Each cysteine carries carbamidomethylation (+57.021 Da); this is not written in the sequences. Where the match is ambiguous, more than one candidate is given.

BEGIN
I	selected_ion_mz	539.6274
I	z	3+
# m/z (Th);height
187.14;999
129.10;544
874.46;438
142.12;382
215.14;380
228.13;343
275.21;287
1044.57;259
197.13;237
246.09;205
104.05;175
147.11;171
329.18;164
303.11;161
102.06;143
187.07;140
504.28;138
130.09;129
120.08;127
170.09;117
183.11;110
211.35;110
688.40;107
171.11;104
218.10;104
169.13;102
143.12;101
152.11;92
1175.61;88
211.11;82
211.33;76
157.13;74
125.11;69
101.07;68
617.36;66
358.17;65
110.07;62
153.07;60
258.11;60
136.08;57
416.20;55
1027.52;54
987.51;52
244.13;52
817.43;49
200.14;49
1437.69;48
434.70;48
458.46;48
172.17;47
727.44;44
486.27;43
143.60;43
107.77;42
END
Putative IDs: {"ITLNMGLGEAINDKK": 0.99}
Mods: none
Theoretical neutral mass: 1615.8603 Da
Precursor mass error: +0.0 ppm
Cleavages seen: 9 of 14
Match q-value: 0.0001
Source protein: Large ribosomal subunit protein uL5 (rplE, Q0K631)
Protein positions: 35-49
Peak labels: 102.06 immonium E, 104.05 immonium M, 129.10 y1-H2O+, 130.09 y1-NH3+, 143.12 int GL-CO, 147.11 y1+, 171.11 int GL, 187.07 int GE, 187.14 a2+, 197.13 b2-H2O+, 200.14 int LN-CO, 215.14 b2+, 218.10 int NM-CO, 228.13 int LN, 244.13 y4-NH3++, 246.09 int NM, 258.11 int GEA, 275.21 y2+, 303.11 int NMG, 329.18 int TLN, 358.17 int NDK, 416.20 int LNMG, 486.27 y4-H2O+, 504.28 y4+, 617.36 y5+, 688.40 y6+, 874.46 y8+, 1044.57 y10+, 1175.61 y11+

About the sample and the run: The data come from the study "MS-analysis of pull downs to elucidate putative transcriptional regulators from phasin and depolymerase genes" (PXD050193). The sample analysed here came from Cupriavidus necator H16. Conditions of this sample: strain: Re2058/pCB113 (derived from H16); material: promoter pull-down eluate from crude protein extract; medium: mineral salts medium with canola oil and urea; treatment: promoter DNA pull-down. Proteins were digested with trypsin. MS used: Q Exactive HF. Peaks come from MaxQuant's processed lists, in which most multiply charged fragments are given as 1+.